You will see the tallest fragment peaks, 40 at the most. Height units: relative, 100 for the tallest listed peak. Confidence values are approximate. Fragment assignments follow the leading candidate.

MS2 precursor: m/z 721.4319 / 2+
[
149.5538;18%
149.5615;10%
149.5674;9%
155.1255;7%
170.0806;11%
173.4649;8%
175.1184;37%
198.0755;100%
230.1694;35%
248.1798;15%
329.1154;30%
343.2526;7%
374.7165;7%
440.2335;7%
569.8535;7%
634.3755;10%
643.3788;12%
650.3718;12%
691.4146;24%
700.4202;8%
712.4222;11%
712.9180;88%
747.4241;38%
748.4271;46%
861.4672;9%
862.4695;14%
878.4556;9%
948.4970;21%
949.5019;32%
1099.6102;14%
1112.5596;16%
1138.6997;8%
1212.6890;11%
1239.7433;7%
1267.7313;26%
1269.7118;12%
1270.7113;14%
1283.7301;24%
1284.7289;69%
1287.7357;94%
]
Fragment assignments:
y1 175.1184
y6 1099.6102
b1 343.2526
b5 1138.6997
b5^2 569.8535
b6 1267.7313
b6^2 634.3755
a6 1239.7433
p-H2O^2 712.4222
p-NH3^2 712.9180
intact tag 230.1694
Candidates, best first: {"[+229.1629]-IK[+229.1629]FYQER": "fairly high, 90%"}
PTMs: a TMT 6/10/11-plex tag on the N-terminus and a TMT 6/10/11-plex tag on K2; Calculated mass: 1440.8495 Da; Share of listed intensity explained: 27%; Backbone bonds with an ion: 3 of 6; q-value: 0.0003; Protein: Glyceraldehyde-3-phosphate dehydrogenase (CTHT_0004880, G0RXZ8); Location: 73-79; Protein's organism: Chaetomium thermophilum; Order not shown by the fragments: K2-Q5

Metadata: Origin (species): Thermochaetoides thermophila. The sample: strain: CGMCC 3.17990; material: mycelium; medium: CCM medium; time: 3 days growth; temperature: 30, 50 and 55 °C mixed in one TMT set; fraction: 7. The sample was digested using trypsin. The mass spectrometer used was Q Exactive Plus, with HCD as the fragmentation method.